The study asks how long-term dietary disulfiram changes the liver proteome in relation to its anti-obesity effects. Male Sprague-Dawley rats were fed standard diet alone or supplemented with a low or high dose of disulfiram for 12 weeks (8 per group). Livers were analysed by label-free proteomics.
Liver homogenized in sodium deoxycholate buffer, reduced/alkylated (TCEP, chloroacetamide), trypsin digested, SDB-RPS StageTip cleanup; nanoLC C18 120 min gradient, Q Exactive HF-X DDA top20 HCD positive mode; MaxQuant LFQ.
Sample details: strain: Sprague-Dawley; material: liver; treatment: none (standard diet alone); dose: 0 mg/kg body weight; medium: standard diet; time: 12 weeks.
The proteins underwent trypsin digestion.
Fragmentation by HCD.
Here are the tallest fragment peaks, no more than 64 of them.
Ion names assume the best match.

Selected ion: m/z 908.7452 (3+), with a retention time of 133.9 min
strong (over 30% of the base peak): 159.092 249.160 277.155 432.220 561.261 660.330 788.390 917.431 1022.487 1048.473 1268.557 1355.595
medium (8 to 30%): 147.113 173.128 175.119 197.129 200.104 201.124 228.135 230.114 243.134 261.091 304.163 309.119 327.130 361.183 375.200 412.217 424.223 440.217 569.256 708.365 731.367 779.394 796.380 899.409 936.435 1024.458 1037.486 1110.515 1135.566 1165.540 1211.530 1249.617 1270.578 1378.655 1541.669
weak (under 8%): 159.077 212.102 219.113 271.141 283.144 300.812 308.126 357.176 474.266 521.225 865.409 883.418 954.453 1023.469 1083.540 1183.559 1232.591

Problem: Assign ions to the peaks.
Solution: y1 +R at 175.119 | y2 +E at 304.163 | y3 +G at 361.183 | y4 +A at 432.220 | y5 +E at 561.261 | y6 +V at 660.330 | y7 +A at 731.367 | y8 +G at 788.390 | y9 +E at 917.431 | y10 +M at 1048.473 | y11 +Y at 1211.530 | y12 +G at 1268.557 | y13 +S at 1355.595 | y14 +W at 1541.669 | b2 +IY at 277.155 | b3 +F at 424.223 | b8 at 883.418 | b9 +A at 954.453 | b11 +TQ at 1183.559 | b8-H2O at 865.409 | b10-H2O at 1037.486 | a2 at 249.160 | internal GT at 159.077 | internal TQ-H2O at 212.102 | internal FA at 219.113 | internal GAV at 228.135 | internal TQ at 230.114 | internal ME at 261.091 | internal SGY at 308.126 | internal EGAV at 357.176 | imm W at 159.092

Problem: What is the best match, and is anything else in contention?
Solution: {"IYFAGTETATQWSGYMEGAVEAGER": "99%"}

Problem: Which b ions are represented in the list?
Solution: b2, b3, b8, b9 and b11.

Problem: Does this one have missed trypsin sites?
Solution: None present.